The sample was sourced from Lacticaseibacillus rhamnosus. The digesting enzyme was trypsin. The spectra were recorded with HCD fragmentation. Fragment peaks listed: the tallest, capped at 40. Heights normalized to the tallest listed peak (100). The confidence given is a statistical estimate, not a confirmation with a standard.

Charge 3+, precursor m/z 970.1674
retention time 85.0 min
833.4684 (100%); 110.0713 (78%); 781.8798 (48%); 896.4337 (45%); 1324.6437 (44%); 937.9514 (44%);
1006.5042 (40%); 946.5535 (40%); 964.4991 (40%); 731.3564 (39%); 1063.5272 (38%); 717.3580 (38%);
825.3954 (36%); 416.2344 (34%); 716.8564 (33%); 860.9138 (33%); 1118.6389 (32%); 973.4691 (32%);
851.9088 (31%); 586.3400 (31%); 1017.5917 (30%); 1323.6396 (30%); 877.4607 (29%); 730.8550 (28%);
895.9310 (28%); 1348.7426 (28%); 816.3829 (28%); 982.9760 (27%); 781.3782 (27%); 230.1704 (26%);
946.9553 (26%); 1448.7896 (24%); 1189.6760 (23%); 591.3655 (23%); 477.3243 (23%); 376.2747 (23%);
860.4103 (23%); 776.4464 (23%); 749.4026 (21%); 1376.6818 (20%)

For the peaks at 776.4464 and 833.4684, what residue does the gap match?
Peak-to-peak difference 57.0220; matches glycine (G), residue mass 57.0215.

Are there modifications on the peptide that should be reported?
Yes. On the peptide: a TMT 6/10/11-plex tag on the N-terminus and a TMT 6/10/11-plex tag on K24.

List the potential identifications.
(+229.16)-ADGLYQEGPYHTSAATAIGNANTK(+229.16) (almost certain, 99%)

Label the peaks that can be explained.
110.0713 = imm(H), 230.1704 = tag ion, 376.2747 = y1, 416.2344 = b2, 477.3243 = y2, 586.3400 = b4, 591.3655 = y3, 730.8550 = b11(2+), 731.3564 = b11(2+) M+1, 749.4026 = b5, 776.4464 = y5, 781.3782 = b12(2+), 781.8798 = b12(2+) M+1, 816.3829 = b13-NH3(2+), 833.4684 = y6, 860.4103 = b14(2+), 860.9138 = b14(2+) M+1, 877.4607 = b6, 895.9310 = b15(2+), 896.4337 = b15(2+) M+1, 946.5535 = y7, 964.4991 = prec-NH3(3+), 973.4691 = b17-NH3(2+), 1006.5042 = b7, 1017.5917 = y8, 1063.5272 = b8, 1118.6389 = y9, 1189.6760 = y10, 1323.6396 = b10, 1324.6437 = b10 M+1, 1448.7896 = y13

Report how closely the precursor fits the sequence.
Since the calculated m/z is 970.1662, the error works out to +1.2 ppm.

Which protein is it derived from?
Lysozyme (H0N82_10055, A0A7Z9DRM1), residues 536 to 559; it is shared, with other genes numbering 2.